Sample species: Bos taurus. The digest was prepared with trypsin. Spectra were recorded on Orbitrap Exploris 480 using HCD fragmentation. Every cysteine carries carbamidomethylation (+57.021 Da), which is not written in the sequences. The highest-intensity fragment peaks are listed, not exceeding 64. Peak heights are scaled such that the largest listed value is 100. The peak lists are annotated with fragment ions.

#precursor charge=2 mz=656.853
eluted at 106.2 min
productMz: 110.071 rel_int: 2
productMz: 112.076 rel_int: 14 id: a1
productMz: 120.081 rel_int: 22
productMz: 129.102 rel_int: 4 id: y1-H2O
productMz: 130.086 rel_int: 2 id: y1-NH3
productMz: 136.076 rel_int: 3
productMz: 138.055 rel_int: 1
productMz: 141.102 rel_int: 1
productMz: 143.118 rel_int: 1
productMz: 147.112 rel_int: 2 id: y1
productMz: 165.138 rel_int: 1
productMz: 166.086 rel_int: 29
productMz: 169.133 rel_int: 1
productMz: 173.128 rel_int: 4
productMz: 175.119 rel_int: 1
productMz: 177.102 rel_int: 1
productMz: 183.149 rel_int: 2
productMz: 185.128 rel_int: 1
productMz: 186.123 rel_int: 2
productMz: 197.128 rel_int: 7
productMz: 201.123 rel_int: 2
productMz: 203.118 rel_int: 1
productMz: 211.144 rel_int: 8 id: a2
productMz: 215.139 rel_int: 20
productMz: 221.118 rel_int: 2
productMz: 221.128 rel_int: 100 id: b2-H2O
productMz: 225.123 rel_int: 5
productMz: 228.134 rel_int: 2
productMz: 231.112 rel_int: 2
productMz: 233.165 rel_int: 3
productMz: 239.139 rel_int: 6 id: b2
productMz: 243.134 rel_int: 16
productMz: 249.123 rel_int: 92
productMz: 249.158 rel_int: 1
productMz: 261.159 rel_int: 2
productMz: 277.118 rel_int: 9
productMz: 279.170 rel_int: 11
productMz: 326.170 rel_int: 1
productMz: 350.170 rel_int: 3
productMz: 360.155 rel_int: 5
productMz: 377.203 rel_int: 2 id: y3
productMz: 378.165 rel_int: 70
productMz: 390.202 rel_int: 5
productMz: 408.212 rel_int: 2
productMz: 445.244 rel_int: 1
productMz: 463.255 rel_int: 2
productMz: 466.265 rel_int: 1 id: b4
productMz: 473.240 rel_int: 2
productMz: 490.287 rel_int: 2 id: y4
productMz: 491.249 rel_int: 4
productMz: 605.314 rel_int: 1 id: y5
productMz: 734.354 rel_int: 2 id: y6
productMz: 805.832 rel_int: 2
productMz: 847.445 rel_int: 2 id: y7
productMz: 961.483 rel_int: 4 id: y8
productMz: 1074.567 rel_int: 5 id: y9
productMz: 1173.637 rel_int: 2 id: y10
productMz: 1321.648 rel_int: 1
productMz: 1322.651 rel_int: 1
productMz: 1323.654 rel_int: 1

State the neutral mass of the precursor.
The value is 1311.691 Da, the product of (m/z − 1.00728) and 2.

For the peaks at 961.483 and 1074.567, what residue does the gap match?
It works out to 113.084, which fits leucine or isoleucine (L/I) (residue mass 113.084).

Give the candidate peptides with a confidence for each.
[Acetyl]-PVINIEDLTEK
Certainty: very strong
Lower-ranked matches: none

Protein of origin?
Guanine nucleotide-binding protein G(T) subunit gamma-T1 (GNGT1, P02698), residues 2 to 12.